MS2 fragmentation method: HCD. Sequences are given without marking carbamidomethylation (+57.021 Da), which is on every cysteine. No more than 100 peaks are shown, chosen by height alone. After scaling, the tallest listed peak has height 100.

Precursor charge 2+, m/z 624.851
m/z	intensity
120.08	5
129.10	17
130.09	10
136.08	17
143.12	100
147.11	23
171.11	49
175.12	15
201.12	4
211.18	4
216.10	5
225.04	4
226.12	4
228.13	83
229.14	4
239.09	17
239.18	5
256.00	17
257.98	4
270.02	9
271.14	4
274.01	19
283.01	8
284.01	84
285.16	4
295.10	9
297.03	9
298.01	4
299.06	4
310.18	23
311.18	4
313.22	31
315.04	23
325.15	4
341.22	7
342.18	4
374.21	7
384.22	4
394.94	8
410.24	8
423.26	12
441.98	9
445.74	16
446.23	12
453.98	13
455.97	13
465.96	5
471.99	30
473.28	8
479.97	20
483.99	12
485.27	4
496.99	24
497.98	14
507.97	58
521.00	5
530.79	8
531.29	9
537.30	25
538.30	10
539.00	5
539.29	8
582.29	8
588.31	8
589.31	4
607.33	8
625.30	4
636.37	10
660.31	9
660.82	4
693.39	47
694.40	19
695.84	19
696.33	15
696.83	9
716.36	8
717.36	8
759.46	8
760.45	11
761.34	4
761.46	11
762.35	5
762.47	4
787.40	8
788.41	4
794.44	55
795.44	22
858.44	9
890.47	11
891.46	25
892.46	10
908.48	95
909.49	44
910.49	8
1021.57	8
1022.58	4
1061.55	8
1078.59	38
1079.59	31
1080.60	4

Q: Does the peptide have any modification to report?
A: None to report.

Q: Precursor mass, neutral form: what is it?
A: With 1.00728 as the proton mass, (m/z − 1.00728) × 2 = 1247.687 Da.

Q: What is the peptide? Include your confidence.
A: GLGLNTGVNLYK
Reliability: 99%

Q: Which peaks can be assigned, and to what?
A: 129.10 y1-18, 130.09 y1-17, 136.08 immonium Y, 143.12 a2, 147.11 y1, 171.11 b2, 216.10 int NT, 228.13 b3, 229.14 b3+i, 271.14 int GVN, 285.16 int GLN, 310.18 y2, 311.18 y2+i, 313.22 a4, 341.22 b4, 384.22 int GVNL, 423.26 y3, 445.74 y8-18(2+), 530.79 y10-18(2+), 531.29 y10-17(2+), 537.30 y4, 636.37 y5, 693.39 y6, 694.40 y6+i, 794.44 y7, 795.44 y7+i, 890.47 y8-18, 891.46 y8-17, 892.46 y8-17+i, 908.48 y8, 909.49 y8+i, 910.49 y8+2i, 1021.57 y9, 1078.59 y10, 1079.59 y10+i, 1080.60 y10+2i

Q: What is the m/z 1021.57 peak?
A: The signal at m/z 1021.57 is annotated y9: the last 9 residues (LNTGVNLYK), charge 1+.

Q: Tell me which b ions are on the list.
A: b2, b3 and b4.

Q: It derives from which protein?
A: 3-hydroxy-3-methylglutaryl-CoA lyase, cytoplasmic (HMGCLL1, Q8TB92), residues 332 to 343.